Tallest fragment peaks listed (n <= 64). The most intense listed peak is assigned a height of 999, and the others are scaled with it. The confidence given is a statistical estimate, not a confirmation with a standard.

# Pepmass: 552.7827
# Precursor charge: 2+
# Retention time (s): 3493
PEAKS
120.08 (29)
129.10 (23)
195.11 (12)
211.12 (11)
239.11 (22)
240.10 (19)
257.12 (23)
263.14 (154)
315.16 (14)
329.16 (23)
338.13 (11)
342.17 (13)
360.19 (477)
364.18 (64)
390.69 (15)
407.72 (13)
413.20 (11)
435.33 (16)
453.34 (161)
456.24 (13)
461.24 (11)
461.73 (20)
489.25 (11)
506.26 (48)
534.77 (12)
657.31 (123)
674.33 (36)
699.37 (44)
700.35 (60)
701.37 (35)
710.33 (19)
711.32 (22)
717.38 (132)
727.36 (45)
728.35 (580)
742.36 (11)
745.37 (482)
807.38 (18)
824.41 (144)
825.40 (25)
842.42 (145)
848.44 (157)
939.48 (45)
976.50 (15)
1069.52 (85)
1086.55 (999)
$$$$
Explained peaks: 263.14 y2 +PF; 360.19 y3 +P; 701.37 y6 +RNA; 848.44 y7 +F; 976.50 y8 +Q; 257.12 b2 +QQ; 674.33 b5 +FRN; 745.37 b6 +A; 842.42 b7 +P; 939.48 b8 +P; 239.11 b2-H2O; 240.10 b2-NH3; 657.31 b5-NH3; 329.16 b5-NH3²⁺; 727.36 b6-H2O; 728.35 b6-NH3; 364.18 b6-H2O²⁺; 824.41 b7-H2O; 825.40 b7-NH3; 413.20 b7-NH3²⁺; 461.24 b8-H2O²⁺; 461.73 b8-NH3²⁺; 717.38 a6; 195.11 internal-PP; 489.25 internal-FRNA; 120.08 Imm-F
ID: QQFRNAPPF (high, 99%)
Mods: none | Precursor mass error: -0.3 ppm | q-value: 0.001 | Protein: Mitochondrial import inner membrane translocase subunit Tim17-B (TIMM17B, O60830) | Residues: 139-147 | Neutral mass: 1103.551 Da | Order not fixed by the main ion series: R4-N5

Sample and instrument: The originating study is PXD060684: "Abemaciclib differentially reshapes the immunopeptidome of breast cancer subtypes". The sample originates from Homo sapiens. The sample: strain: CAMA-1; material: cell line; health: breast adenocarcinoma (HR+); treatment: abemaciclib. The experiment did not involve protease digestion of the sample. Spectrometer: LTQ FT.